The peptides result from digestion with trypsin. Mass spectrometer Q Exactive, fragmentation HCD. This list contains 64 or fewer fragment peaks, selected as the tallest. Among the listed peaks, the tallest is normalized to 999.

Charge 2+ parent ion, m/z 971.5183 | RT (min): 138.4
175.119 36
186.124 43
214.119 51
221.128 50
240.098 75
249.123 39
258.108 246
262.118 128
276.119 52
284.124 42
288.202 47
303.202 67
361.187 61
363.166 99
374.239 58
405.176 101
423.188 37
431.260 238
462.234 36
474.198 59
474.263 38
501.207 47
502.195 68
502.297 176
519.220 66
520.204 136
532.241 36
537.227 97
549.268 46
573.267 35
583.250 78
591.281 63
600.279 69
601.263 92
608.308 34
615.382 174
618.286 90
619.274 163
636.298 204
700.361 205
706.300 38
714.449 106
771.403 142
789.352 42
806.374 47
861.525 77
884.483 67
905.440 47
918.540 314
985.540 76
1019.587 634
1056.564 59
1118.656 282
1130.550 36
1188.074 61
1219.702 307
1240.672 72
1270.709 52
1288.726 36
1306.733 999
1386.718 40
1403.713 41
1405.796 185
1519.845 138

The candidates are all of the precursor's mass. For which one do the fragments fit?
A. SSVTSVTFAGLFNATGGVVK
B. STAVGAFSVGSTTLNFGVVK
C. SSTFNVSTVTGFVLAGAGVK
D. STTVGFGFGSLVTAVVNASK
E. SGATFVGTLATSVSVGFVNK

C

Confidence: confident
Ion assignments: int. NV-CO at 186.124, int. NV at 214.119, int. TF-CO at 221.128, int. TF at 249.123, b3-H2O at 258.108, int. FN at 262.118, b3 at 276.119, y3 at 303.202, int. FNV at 361.187, int. TFN at 363.166, y4 at 374.239, b4-H2O at 405.176, b4 at 423.188, y5 at 431.260, int. TFNV at 462.234, y6 at 502.297, b5-H2O at 519.220, b5-NH3 at 520.204, b5 at 537.227, y7 at 615.382, b6-H2O at 618.286, b6-NH3 at 619.274, b6 at 636.298, b7-NH3 at 706.300, y8 at 714.449, b8-H2O at 806.374, y9 at 861.525, y18^2 at 884.483, b9-H2O at 905.440, y10 at 918.540, y11 at 1019.587, y12 at 1118.656, y13 at 1219.702, y14-H2O at 1288.726, y14 at 1306.733, y15 at 1405.796, y16 at 1519.845